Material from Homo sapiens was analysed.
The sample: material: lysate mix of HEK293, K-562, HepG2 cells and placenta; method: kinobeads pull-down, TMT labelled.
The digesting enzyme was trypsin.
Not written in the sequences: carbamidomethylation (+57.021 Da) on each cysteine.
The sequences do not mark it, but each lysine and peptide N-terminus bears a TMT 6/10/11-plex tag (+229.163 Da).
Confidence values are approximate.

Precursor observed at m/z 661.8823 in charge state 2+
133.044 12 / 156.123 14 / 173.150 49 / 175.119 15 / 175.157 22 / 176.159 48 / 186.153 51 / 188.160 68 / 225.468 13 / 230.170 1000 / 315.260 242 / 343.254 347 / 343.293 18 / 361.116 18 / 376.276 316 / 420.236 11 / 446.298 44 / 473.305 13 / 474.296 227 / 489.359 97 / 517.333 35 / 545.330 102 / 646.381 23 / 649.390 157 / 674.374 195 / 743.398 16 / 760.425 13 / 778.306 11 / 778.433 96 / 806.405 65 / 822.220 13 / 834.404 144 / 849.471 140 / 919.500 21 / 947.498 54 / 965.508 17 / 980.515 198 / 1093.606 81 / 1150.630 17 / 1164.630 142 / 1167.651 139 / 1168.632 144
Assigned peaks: {"y1": 376.276, "y2": 489.359, "y3": 649.390, "y4": 778.433, "y5": 849.471, "y6": 980.515, "b1": 343.254, "b2": 474.296, "b3": 545.330, "b4": 674.374, "b5": 834.404, "y4-H2O": 760.425, "a1": 315.260, "a2": 446.298, "a3": 517.333, "a4": 646.381, "a5": 806.405, "internal AEC": 361.116, "imm C(cam)": 133.044, "whole tag": 230.170}
Likeliest peptide: LMAECLK
Confidence: secure
PTMs: only the fixed ones | Theoretical neutral mass: 1321.7504 Da | Precursor mass error: -0.2 ppm | Matched intensity: 78% | Bonds covered: 6 of 6 | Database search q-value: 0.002 | Protein: Serine/threonine-protein kinase B-raf (BRAF, P15056) | Position in protein: 692-698 | Measured neutral mass: 1321.750 Da